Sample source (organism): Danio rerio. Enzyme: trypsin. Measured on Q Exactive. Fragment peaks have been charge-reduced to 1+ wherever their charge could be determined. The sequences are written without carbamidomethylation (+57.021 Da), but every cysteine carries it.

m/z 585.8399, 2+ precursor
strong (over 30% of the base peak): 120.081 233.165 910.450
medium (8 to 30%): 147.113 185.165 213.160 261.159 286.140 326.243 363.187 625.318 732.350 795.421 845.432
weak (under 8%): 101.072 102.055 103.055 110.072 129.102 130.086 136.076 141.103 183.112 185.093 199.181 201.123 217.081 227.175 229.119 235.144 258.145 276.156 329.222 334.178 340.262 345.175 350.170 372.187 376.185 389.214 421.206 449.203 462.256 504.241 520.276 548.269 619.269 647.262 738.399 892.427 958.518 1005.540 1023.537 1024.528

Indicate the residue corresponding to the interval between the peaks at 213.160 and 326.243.
Here the gap is 113.083, a match for leucine or isoleucine (L/I) with its residue mass of 113.084.

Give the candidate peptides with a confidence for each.
VLLLIDDQNK (0.99)

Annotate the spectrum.
Imm-Q = 101.07; y1-H2O = 129.10; y1-NH3 = 130.09; y1 = 147.11; a2 = 185.17; b2 = 213.16; y2 = 261.16; b3 = 326.24; internal LLL = 340.26; y3-NH3 = 372.19; y3 = 389.21; y4 = 504.24; y5 = 619.27; y6 = 732.35; y7 = 845.43; y8 = 958.52